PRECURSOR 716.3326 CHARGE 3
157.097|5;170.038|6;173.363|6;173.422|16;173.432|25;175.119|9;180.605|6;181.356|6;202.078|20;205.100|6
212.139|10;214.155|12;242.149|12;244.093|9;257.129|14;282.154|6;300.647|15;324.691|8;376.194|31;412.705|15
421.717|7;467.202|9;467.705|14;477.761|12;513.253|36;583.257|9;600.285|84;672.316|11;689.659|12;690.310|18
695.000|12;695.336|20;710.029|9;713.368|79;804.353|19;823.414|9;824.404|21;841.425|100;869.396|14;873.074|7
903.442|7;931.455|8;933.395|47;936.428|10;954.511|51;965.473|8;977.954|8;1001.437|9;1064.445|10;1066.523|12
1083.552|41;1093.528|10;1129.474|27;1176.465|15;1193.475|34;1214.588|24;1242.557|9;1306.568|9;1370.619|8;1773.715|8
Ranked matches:
1. KM(+15.99)EGDLNEMEIQLSHSNR: very strong
PTMs: oxidation on M2 | Chemical formula: C86H143N27O33S2 | Theoretical neutral mass: 2145.9783 Da | Error: -1.1 ppm | Intensity explained: 81% | Bonds covered: 12 of 17
Peak annotations:
841.43,y7
600.29,y5
713.37,y6
954.51,y8
933.40,b8
1083.55,y9
513.25,y4
1193.48,b10
376.19,y3
1129.47,b10-CH4SO
1214.59,y10
824.40,y7-NH3
695.34,parent-CH4SO(3+) isotope
804.35,b7
690.31,b6
412.71,y7-NH3(2+)
1176.47,b10-NH3
300.65,y5(2+)
257.13,y4(2+)
869.40,b8-CH4SO
477.76,y8(2+)
695.00,parent-CH4SO(3+)
214.16,IQ-CO internal
242.15,IQ internal
1066.52,y9-NH3
672.32,y11(2+)
212.14,b2-CH4SO
1064.45,b9
936.43,y16(2+)
1306.57,b11
583.26,y5-NH3
823.41,y7-H2O
175.12,y1
1001.44,y17-NH3(2+)
244.09,NE internal
1242.56,b11-CH4SO
467.20,b8(2+)
1370.62,b12-CH4SO

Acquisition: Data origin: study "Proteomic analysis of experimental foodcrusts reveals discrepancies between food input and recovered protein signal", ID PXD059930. The digesting enzyme was trypsin. Run on Orbitrap Fusion, fragmented with HCD.